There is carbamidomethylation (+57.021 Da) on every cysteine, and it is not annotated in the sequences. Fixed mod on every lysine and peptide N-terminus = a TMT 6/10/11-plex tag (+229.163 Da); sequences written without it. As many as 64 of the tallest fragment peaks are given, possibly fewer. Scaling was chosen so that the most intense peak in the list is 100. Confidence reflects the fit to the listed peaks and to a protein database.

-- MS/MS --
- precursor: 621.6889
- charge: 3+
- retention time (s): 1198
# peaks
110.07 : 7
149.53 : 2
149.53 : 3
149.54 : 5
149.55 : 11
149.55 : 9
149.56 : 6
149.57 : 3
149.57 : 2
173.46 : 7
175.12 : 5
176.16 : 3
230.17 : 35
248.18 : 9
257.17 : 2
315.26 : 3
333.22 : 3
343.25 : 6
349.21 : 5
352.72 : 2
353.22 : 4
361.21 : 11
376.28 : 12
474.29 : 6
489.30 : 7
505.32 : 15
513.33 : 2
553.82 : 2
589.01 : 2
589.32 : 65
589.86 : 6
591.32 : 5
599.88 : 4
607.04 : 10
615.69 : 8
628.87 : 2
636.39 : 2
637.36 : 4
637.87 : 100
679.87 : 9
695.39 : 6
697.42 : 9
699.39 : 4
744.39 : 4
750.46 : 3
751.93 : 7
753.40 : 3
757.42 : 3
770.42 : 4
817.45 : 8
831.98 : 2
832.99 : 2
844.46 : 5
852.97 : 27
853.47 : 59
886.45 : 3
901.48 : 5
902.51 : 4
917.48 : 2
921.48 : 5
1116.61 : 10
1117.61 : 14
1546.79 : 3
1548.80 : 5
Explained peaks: y1 +K at 376.28 | y2 +E at 505.32 | y4^2+ +KD at 489.30 | y5^2+ +E at 553.82 | y7^2+ +PA at 637.87 | y8^2+ +D at 695.39 | y9^2+ +L at 751.93 | b1 +M at 361.21 | b2 +L at 474.29 | b3 +D at 589.32 | b5 +PA at 757.42 | b6 +E at 886.45 | b8^2+ +KD at 679.87 | b9^2+ +E at 744.39 | y7-H2O^2+ at 628.87 | a1 at 333.22 | int PAEKD at 770.42 | cleaved tag at 230.17
Interpretation: MLDPAEKDEK
P(correct): 99%
PTMs: only the fixed ones; Intensity explained: 48%; Cleavages seen: 7 of 9; Source protein: Peroxiredoxin-6 (PRDX6, P30041); Organism: Homo sapiens; Termini: one end was not made by the enzyme; Order taken from the database: P4-A5, K7-D8

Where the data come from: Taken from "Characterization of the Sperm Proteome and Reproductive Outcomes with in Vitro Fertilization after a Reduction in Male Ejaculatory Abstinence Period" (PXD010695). organism=Homo sapiens. Sample conditions: material: sperm from semen; clinical group: normal. enzyme=trypsin. Acquired on Orbitrap Fusion with HCD.